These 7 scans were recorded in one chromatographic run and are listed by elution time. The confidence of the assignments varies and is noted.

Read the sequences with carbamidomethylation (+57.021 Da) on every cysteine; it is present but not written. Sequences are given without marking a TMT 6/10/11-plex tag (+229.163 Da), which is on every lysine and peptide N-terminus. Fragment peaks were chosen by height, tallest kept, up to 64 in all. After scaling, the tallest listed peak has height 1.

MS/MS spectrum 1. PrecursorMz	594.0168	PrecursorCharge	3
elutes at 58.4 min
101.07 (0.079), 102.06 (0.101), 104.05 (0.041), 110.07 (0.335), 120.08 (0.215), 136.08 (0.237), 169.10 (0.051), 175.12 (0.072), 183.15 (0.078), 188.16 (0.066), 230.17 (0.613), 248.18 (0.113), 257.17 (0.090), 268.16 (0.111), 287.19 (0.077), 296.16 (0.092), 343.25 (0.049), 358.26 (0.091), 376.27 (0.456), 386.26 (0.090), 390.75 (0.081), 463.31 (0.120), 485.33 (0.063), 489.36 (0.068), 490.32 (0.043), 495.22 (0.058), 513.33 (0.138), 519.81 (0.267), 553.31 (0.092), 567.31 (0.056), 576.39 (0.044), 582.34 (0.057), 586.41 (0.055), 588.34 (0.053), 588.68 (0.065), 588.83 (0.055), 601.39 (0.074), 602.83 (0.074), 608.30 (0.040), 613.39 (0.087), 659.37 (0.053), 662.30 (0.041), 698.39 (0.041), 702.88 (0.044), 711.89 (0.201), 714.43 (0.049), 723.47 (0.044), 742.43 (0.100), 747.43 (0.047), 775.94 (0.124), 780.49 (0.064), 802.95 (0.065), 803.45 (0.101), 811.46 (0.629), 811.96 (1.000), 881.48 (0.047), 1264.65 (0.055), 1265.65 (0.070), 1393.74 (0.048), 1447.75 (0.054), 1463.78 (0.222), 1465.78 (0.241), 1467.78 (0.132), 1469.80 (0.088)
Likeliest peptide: not identified
Neutral mass: 1779.029 Da

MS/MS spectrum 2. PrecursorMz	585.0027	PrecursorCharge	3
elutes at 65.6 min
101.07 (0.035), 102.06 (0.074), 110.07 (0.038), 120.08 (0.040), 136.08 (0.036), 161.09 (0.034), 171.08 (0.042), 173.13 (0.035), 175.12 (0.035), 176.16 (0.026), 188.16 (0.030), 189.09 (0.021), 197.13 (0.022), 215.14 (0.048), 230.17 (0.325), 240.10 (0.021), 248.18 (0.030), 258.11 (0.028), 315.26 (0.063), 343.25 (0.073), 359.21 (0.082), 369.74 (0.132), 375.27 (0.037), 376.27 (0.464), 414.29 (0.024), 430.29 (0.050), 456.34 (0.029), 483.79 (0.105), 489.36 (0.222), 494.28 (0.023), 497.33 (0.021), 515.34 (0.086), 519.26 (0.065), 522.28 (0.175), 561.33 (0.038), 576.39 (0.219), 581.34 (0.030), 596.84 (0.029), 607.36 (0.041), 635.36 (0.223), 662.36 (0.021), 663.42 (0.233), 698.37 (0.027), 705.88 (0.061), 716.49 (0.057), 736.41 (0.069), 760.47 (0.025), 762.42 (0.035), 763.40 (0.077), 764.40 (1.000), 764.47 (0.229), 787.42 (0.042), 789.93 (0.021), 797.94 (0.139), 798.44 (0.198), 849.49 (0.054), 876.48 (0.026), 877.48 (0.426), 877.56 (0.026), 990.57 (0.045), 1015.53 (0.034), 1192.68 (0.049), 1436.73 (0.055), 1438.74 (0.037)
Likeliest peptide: ISMPEIDLNLK + a sodium ion in place of a proton (+21.982 Da) (site open)
ID confidence: probable, 90%
Lower-ranked matches: none
Species: Homo sapiens; Neutral mass: 1751.986 Da
Fragment assignments:
101.07 (0.035) [none], 102.06 (0.074) [immonium E], 110.07 (0.038) [none], 120.08 (0.040) [none], 136.08 (0.036) [none], 161.09 (0.034) [none], 171.08 (0.042) [none], 173.13 (0.035) [none], 175.12 (0.035) [none], 176.16 (0.026) [none], 188.16 (0.030) [none], 189.09 (0.021) [none], 197.13 (0.022) [none], 215.14 (0.048) [none], 230.17 (0.325) [tag ion], 240.10 (0.021) [none], 248.18 (0.030) [none], 258.11 (0.028) [none], 315.26 (0.063) [a1], 343.25 (0.073) [b1], 359.21 (0.082) [none], 369.74 (0.132) [none], 375.27 (0.037) [none], 376.27 (0.464) [y1], 414.29 (0.024) [none], 430.29 (0.050) [b2], 456.34 (0.029) [none], 483.79 (0.105) [y6^2], 489.36 (0.222) [y2], 494.28 (0.023) [none], 497.33 (0.021) [none], 515.34 (0.086) [none], 519.26 (0.065) [none], 522.28 (0.175) [none], 561.33 (0.038) [b3], 576.39 (0.219) [none], 581.34 (0.030) [none], 596.84 (0.029) [y8^2], 607.36 (0.041) [none], 635.36 (0.223) [none], 662.36 (0.021) [y9^2], 663.42 (0.233) [none], 698.37 (0.027) [none], 705.88 (0.061) [y10^2], 716.49 (0.057) [y4], 736.41 (0.069) [none], 760.47 (0.025) [none], 762.42 (0.035) [none], 763.40 (0.077) [none], 764.40 (1.000) [none], 764.47 (0.229) [none], 787.42 (0.042) [b5], 789.93 (0.021) [none], 797.94 (0.139) [none], 798.44 (0.198) [none], 849.49 (0.054) [none], 876.48 (0.026) [none], 877.48 (0.426) [none], 877.56 (0.026) [none], 990.57 (0.045) [none], 1015.53 (0.034) [none], 1192.68 (0.049) [y8], 1436.73 (0.055) [none], 1438.74 (0.037) [none]

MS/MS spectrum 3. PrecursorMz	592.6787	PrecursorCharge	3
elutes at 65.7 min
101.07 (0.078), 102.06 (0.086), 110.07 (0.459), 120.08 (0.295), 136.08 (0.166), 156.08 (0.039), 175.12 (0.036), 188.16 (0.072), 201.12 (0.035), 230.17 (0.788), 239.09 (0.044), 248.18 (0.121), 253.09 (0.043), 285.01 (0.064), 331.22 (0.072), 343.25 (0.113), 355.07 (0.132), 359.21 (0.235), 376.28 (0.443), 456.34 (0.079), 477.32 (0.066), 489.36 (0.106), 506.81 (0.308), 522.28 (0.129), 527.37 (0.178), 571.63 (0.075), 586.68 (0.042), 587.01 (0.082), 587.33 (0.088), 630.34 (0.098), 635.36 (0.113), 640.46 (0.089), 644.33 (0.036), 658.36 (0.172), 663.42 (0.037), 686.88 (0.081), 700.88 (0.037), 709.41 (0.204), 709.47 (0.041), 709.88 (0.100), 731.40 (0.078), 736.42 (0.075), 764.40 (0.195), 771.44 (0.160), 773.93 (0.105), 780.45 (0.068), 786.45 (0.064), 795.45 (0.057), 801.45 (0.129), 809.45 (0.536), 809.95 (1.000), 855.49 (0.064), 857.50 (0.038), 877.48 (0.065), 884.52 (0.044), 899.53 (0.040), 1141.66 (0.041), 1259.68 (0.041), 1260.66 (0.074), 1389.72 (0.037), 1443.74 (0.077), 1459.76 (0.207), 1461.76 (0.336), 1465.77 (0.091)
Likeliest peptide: no confident match
Neutral mass: 1775.014 Da

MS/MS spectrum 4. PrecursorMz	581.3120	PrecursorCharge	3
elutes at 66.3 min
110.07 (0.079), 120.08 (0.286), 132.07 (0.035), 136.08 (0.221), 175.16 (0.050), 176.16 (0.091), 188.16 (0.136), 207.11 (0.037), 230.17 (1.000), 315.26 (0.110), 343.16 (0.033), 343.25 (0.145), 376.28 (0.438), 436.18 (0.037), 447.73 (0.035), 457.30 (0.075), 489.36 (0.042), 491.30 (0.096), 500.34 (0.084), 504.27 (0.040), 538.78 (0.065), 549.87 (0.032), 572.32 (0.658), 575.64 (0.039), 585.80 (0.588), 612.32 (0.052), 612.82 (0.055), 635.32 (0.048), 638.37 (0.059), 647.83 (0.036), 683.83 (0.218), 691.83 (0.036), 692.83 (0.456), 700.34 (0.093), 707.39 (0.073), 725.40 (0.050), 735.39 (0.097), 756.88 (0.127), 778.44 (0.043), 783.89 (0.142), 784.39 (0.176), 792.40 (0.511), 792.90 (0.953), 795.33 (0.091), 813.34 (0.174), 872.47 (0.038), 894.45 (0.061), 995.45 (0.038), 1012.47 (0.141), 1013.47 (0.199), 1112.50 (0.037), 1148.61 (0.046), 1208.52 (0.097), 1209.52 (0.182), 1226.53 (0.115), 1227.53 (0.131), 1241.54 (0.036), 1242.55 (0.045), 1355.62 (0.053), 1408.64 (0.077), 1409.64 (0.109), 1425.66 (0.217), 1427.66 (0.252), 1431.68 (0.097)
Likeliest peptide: none found
Neutral mass: 1740.914 Da

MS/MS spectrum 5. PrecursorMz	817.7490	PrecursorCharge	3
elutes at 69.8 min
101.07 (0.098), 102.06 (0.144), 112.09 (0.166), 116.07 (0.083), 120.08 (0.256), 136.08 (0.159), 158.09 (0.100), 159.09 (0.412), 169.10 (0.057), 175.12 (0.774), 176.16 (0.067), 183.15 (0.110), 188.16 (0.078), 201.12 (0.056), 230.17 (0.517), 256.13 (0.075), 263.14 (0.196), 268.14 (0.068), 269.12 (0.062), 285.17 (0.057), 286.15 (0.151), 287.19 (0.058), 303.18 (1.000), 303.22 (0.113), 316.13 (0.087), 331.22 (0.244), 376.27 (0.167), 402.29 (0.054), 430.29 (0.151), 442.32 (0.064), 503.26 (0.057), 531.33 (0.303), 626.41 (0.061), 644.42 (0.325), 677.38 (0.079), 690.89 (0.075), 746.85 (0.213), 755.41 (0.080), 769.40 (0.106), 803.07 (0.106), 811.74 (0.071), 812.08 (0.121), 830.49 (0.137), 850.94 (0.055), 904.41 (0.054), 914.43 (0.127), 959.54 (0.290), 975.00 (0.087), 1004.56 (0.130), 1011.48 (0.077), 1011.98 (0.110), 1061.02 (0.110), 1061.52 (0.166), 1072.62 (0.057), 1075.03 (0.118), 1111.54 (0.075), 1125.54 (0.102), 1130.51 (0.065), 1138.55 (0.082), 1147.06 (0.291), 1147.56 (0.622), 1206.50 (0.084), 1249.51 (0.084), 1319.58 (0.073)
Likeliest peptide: not identified
Neutral mass: 2450.225 Da

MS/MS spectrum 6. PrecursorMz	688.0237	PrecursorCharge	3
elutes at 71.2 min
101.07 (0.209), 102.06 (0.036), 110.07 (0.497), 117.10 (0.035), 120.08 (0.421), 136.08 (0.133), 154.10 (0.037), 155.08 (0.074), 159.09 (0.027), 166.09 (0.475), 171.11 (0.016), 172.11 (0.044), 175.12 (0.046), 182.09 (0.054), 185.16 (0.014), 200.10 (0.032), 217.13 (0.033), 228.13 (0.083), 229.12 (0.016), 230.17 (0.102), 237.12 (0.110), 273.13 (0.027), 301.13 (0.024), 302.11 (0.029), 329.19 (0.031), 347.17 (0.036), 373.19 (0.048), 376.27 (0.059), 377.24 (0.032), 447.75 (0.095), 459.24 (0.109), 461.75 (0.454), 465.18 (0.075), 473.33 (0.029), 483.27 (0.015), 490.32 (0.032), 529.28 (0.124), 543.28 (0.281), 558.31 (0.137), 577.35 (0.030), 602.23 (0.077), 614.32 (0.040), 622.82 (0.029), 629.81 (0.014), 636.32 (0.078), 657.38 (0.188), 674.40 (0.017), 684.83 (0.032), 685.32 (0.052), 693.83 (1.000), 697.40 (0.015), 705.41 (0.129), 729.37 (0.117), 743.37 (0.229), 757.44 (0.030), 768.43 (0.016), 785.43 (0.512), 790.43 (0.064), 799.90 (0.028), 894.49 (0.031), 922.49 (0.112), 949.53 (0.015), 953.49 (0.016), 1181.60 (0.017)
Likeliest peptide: NDVVQHYWDVLVQAF
ID confidence: secure, 99%
Lower-ranked matches: none
Precursor error: -1.5 ppm; Intensity explained: 81%; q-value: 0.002; Species: Homo sapiens; Neutral mass: 2061.049 Da; Termini: one end was not made by the enzyme; Stretches of unproven order: N1-D2, V12-Q13
Fragment assignments:
101.07 (0.209) [immonium Q], 102.06 (0.036) [none], 110.07 (0.497) [immonium H], 117.10 (0.035) [none], 120.08 (0.421) [immonium F], 136.08 (0.133) [immonium Y], 154.10 (0.037) [none], 155.08 (0.074) [none], 159.09 (0.027) [immonium W], 166.09 (0.475) [y1], 171.11 (0.016) [none], 172.11 (0.044) [int. QA-CO], 175.12 (0.046) [none], 182.09 (0.054) [none], 185.16 (0.014) [none], 200.10 (0.032) [int. QA], 217.13 (0.033) [none], 228.13 (0.083) [int. VQ], 229.12 (0.016) [none], 230.17 (0.102) [tag ion], 237.12 (0.110) [y2], 273.13 (0.027) [int. HY-CO], 301.13 (0.024) [int. HY], 302.11 (0.029) [int. WD], 329.19 (0.031) [none], 347.17 (0.036) [y3-H2O], 373.19 (0.048) [none], 376.27 (0.059) [none], 377.24 (0.032) [none], 447.75 (0.095) [none], 459.24 (0.109) [b2], 461.75 (0.454) [b6^2], 465.18 (0.075) [int. YWD], 473.33 (0.029) [none], 483.27 (0.015) [none], 490.32 (0.032) [none], 529.28 (0.124) [none], 543.28 (0.281) [b7^2], 558.31 (0.137) [b3], 577.35 (0.030) [none], 602.23 (0.077) [int. HYWD], 614.32 (0.040) [none], 622.82 (0.029) [none], 629.81 (0.014) [none], 636.32 (0.078) [b8^2], 657.38 (0.188) [b4], 674.40 (0.017) [none], 684.83 (0.032) [b9-H2O^2], 685.32 (0.052) [b9-NH3^2], 693.83 (1.000) [b9^2], 697.40 (0.015) [none], 705.41 (0.129) [none], 729.37 (0.117) [none], 743.37 (0.229) [b10^2], 757.44 (0.030) [a5], 768.43 (0.016) [none], 785.43 (0.512) [b5], 790.43 (0.064) [none], 799.90 (0.028) [b11^2], 894.49 (0.031) [a6], 922.49 (0.112) [b6], 949.53 (0.015) [none], 953.49 (0.016) [none], 1181.60 (0.017) [none]

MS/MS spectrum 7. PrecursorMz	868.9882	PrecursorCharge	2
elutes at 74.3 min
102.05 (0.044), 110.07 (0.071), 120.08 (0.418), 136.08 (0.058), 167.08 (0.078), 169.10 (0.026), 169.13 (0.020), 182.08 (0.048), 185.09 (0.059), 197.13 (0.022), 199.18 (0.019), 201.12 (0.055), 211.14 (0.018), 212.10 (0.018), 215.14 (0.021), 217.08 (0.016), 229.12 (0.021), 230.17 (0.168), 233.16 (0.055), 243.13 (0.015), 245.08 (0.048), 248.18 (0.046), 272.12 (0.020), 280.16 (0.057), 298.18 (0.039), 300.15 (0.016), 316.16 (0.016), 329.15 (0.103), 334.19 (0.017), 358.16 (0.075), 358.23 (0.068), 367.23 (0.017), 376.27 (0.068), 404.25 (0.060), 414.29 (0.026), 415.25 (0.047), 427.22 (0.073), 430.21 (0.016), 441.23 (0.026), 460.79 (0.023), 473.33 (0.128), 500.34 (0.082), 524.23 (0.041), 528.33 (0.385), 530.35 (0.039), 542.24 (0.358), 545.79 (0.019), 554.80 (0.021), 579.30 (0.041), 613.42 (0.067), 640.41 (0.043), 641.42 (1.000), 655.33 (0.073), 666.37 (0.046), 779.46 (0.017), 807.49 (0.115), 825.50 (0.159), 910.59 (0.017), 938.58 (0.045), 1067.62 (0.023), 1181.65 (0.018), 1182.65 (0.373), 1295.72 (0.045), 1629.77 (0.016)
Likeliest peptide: QGLLPSLEDLLFY
ID confidence: secure, 99%
Lower-ranked matches: none
Precursor error: +1.1 ppm; Intensity explained: 80%; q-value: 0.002; Species: Homo sapiens; Neutral mass: 1735.962 Da; Termini: one end was not made by the enzyme; Stretches of unproven order: P5-S6
Fragment assignments:
102.05 (0.044) [immonium E], 110.07 (0.071) [none], 120.08 (0.418) [immonium F], 136.08 (0.058) [immonium Y], 167.08 (0.078) [int. PS-H2O], 169.10 (0.026) [none], 169.13 (0.020) [none], 182.08 (0.048) [y1], 185.09 (0.059) [int. PS], 197.13 (0.022) [none], 199.18 (0.019) [none], 201.12 (0.055) [int. SL], 211.14 (0.018) [int. LP], 212.10 (0.018) [none], 215.14 (0.021) [int. LE-CO], 217.08 (0.016) [int. ED-CO], 229.12 (0.021) [int. DL], 230.17 (0.168) [tag ion], 233.16 (0.055) [none], 243.13 (0.015) [int. LE], 245.08 (0.048) [int. ED], 248.18 (0.046) [none], 272.12 (0.020) [none], 280.16 (0.057) [int. LPS-H2O], 298.18 (0.039) [int. LPS], 300.15 (0.016) [none], 316.16 (0.016) [none], 329.15 (0.103) [y2], 334.19 (0.017) [none], 358.16 (0.075) [int. LED], 358.23 (0.068) [b1], 367.23 (0.017) [none], 376.27 (0.068) [none], 404.25 (0.060) [none], 414.29 (0.026) [none], 415.25 (0.047) [b2], 427.22 (0.073) [int. PSLE], 430.21 (0.016) [none], 441.23 (0.026) [none], 460.79 (0.023) [none], 473.33 (0.128) [none], 500.34 (0.082) [a3], 524.23 (0.041) [none], 528.33 (0.385) [b3], 530.35 (0.039) [none], 542.24 (0.358) [int. PSLED], 545.79 (0.019) [none], 554.80 (0.021) [none], 579.30 (0.041) [none], 613.42 (0.067) [a4], 640.41 (0.043) [none], 641.42 (1.000) [b4], 655.33 (0.073) [int. PSLEDL], 666.37 (0.046) [none], 779.46 (0.017) [none], 807.49 (0.115) [b6-H2O], 825.50 (0.159) [b6], 910.59 (0.017) [a7], 938.58 (0.045) [b7], 1067.62 (0.023) [b8], 1181.65 (0.018) [none], 1182.65 (0.373) [b9], 1295.72 (0.045) [none], 1629.77 (0.016) [none]

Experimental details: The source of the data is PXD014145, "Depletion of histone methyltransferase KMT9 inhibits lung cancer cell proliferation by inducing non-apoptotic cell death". Sample organism: Homo sapiens. Sample conditions: strain: A549; material: cells; time: 3 days after transfection; medium: DMEM with 10% fetal calf serum; mixed conditions: siControl and siKMT9alpha knock-down, 4 replicates each. Enzyme: trypsin. Instrument and fragmentation method: Q Exactive, HCD.